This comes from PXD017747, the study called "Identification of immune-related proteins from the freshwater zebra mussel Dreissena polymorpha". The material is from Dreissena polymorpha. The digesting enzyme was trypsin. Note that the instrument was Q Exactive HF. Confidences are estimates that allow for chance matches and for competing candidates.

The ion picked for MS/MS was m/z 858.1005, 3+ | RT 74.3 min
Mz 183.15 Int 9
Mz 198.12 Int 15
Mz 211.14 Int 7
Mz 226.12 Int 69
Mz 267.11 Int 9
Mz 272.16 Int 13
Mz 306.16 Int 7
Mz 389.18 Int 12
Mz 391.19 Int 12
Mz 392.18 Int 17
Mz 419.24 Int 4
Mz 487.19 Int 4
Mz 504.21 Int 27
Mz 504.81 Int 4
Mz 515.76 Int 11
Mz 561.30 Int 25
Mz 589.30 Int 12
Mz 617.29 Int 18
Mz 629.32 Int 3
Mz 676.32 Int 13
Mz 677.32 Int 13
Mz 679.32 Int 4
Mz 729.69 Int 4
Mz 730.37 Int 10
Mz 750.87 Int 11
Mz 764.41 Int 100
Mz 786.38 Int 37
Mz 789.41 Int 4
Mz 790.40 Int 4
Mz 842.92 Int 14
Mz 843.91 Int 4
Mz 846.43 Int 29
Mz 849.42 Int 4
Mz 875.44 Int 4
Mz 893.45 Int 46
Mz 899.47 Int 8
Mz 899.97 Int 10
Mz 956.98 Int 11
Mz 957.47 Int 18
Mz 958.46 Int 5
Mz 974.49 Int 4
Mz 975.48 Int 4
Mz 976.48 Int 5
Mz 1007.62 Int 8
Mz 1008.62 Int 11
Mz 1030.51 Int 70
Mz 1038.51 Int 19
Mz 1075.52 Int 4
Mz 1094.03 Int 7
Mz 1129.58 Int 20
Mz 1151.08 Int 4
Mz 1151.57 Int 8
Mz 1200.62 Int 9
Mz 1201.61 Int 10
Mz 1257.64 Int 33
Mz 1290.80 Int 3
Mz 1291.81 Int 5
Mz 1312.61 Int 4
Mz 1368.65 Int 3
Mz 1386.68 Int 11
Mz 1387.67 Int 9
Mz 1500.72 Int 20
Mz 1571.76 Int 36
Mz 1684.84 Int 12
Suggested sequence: GITPQYDLIANEGAVHEPTFIMR, firm, 99%
Modified residues: none; Formula: C115H178N30O35S; Monoisotopic mass: 2571.2792 Da; Precursor error: +0.2 ppm; Bond coverage: 16 of 22; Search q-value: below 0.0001; Taxon: Dreissena polymorpha
Marked peaks:
- y(6), 764.41
- y(8), 1030.51
- internal PQ, 226.12
- y(7), 893.45
- y(14)^2, 786.38
- y(14), 1571.76
- y(11), 1257.64
- internal PQYD, 504.21
- y(13), 1500.72
- y(9), 1129.58
- y(18)^2, 1038.51
- internal PQYDL, 617.29
- y(17)^2 isotope, 957.47
- internal YDL, 392.18
- internal PQ-CO, 198.12
- y(15)^2, 842.92
- b(3), 272.16
- internal PQY, 389.18
- y(15), 1684.84
- y(8)^2, 515.76
- y(17)^2, 956.98
- y(12), 1386.68
- y(13)^2, 750.87
- y(10) isotope, 1201.61
- internal PQYDLI, 730.37
- y(16)^2 isotope, 899.97
- y(10), 1200.62
- internal HE, 267.11
- y(16)^2, 899.47
- y(2), 306.16
- y(19)-NH3^2, 1094.03
- y(3), 419.24
- y(7)-H2O, 875.44
- y(20)^2, 1151.08
- y(11)^2, 629.32